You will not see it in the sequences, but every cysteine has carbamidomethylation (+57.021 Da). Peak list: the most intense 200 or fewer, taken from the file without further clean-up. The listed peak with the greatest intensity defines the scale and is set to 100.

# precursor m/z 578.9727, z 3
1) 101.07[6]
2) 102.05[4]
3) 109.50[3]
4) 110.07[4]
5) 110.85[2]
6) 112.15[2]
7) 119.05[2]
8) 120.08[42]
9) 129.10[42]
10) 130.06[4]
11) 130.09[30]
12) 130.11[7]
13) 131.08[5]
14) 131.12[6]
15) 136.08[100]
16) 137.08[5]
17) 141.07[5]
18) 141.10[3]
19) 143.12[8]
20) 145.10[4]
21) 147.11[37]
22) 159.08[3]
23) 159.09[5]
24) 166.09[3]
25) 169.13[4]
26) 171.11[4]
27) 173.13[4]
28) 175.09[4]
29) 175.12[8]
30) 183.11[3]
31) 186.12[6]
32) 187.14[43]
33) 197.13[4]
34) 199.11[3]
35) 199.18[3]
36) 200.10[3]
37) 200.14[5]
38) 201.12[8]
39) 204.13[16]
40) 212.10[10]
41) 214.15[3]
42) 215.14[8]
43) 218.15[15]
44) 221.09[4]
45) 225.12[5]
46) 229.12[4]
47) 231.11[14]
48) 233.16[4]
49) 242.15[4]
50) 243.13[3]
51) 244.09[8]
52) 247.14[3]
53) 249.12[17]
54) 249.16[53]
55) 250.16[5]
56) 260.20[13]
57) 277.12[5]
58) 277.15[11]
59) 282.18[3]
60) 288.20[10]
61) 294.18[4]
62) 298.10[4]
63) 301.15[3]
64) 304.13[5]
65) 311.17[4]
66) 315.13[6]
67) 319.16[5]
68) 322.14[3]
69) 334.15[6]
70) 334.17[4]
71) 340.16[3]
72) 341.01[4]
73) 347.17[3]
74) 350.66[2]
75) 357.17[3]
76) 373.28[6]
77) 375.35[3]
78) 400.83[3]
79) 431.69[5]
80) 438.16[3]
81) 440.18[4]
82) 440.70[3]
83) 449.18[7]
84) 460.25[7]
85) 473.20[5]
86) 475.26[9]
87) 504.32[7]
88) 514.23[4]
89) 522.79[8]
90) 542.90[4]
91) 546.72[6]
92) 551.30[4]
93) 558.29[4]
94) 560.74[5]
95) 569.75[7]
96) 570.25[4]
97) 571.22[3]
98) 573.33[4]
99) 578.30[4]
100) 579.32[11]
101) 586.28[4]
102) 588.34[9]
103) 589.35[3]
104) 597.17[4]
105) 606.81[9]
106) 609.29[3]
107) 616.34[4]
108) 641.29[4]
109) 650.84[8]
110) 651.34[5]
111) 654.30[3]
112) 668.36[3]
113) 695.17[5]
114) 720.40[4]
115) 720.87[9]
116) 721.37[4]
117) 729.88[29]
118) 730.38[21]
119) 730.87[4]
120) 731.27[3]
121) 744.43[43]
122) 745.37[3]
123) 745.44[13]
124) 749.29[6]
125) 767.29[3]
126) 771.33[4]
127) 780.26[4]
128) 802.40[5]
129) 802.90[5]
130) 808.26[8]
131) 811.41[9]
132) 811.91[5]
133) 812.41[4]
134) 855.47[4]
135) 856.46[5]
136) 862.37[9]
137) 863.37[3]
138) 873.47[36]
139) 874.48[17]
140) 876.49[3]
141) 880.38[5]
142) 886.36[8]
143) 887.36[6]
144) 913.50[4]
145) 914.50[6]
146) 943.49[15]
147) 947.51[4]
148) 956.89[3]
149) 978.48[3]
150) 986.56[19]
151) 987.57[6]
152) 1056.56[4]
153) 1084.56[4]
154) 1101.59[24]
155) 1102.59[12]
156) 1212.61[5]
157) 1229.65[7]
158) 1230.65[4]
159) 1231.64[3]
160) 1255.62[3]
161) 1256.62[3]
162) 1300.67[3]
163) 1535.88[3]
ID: LYGTAQDIEGVIRDGK, very strong
PTMs: none; Formula: C75H123N21O26; Error: +0.8 ppm; Share of listed intensity explained: 56%; Order not shown by the fragments: G10-V11
Matched peaks: 101.07 imm Q, 102.05 imm E, 129.10 y1-H2O, 130.09 y1-NH3, 130.11 y1-H2O M+1, 131.08 int. GT-CO, 136.08 imm Y, 137.08 imm Y M+1, 141.07 int. GT-H2O, 147.11 y1, 159.08 int. GT, 186.12 y2-H2O, 200.10 int. AQ, 201.12 int. DI-CO, 204.13 y2, 215.14 int. IE-CO, 221.09 int. YG, 225.12 int. IE-H2O, 229.12 int. DI, 243.13 int. IE, 244.09 int. QD, 249.16 a2, 250.16 a2 M+1, 277.15 b2, 301.15 y3-H2O, 304.13 int. YGT-H2O, 315.13 int. AQD, 319.16 y3, 322.14 int. YGT, 334.17 b3, 357.17 int. QDI, 475.26 y4, 551.30 y10 2+, 588.34 y5, 589.35 y5 M+1, 606.81 y11-NH3 2+, 650.84 y12 2+, 651.34 y12 2+ M+1, 720.87 y14-H2O 2+, 721.37 y14-H2O 2+ M+1, 729.88 y14 2+, 730.38 y14 2+ M+1, 744.43 y7, 745.44 y7 M+1, 802.40 y15-H2O 2+, 811.41 y15 2+, 811.91 y15 2+ M+1, 812.41 y15 2+ M+2, 855.47 y8-H2O, 873.47 y8, 874.48 y8 M+1, 986.56 y9, 987.57 y9 M+1, 1084.56 y10-NH3, 1101.59 y10, 1102.59 y10 M+1, 1212.61 y11-NH3, 1229.65 y11, 1230.65 y11 M+1, 1300.67 y12

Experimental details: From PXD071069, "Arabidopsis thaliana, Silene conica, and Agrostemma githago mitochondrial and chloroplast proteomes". Sample details: organism: Arabidopsis thaliana; strain: Col-0; material: purified chloroplasts from rosette leaves; time: about 9 weeks after sowing; medium: potting mix, short day (10 h light); extract: PreOmics iST lysis, S-trap tryptic digest. Digested with trypsin. Spectra were recorded on Q Exactive HF using HCD fragmentation.